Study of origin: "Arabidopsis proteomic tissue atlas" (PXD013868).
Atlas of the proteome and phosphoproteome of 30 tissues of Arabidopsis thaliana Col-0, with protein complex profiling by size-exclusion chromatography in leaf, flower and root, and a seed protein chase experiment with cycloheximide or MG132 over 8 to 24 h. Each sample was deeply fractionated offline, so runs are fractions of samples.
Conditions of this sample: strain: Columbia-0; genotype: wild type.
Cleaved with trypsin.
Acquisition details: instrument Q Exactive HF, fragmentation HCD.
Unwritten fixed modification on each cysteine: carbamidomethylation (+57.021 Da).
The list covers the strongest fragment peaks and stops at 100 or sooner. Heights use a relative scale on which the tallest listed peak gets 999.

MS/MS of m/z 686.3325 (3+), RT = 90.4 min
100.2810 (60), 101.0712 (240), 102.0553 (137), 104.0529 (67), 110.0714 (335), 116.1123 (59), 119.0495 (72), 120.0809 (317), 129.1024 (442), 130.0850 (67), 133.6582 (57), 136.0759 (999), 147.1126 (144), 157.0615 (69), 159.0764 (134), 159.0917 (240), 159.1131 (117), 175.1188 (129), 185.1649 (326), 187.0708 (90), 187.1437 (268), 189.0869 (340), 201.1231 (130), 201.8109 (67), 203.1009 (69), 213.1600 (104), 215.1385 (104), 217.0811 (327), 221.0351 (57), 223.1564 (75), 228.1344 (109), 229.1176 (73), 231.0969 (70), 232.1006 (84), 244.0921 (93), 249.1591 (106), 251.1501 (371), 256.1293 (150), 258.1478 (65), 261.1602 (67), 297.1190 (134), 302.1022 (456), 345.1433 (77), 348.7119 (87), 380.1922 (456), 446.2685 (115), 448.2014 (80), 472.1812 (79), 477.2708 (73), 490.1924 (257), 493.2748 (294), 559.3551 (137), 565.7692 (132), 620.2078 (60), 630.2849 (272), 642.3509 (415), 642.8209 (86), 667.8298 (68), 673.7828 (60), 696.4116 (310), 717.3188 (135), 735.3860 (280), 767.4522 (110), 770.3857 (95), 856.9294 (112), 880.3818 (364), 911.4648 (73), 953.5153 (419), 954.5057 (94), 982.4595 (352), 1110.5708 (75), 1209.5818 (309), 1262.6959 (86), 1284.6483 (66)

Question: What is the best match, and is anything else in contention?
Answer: SEQNEWSSGVWAHLTAVR
Assignment confidence: near certain

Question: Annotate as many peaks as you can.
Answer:
101.0712 → Q immonium
102.0553 → E immonium
110.0714 → H immonium
159.0917 → W immonium
175.1188 → y1
189.0869 → a2
217.0811 → b2
345.1433 → b3
348.7119 → y6²⁺
446.2685 → y4
477.2708 → y8²⁺
490.1924 → int(EWSS)
559.3551 → y5
642.3509 → y12²⁺
696.4116 → y6
735.3860 → y13²⁺
767.4522 → y7
856.9294 → y15²⁺
953.5153 → y8

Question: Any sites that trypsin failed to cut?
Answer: It has none.

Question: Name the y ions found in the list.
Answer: y1, y4, y5, y6, y7, y8, y12, y13 and y15.

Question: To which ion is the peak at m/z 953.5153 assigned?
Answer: The ion y8 accounts for m/z 953.5153: the last 8 residues (WAHLTAVR), charge 1+.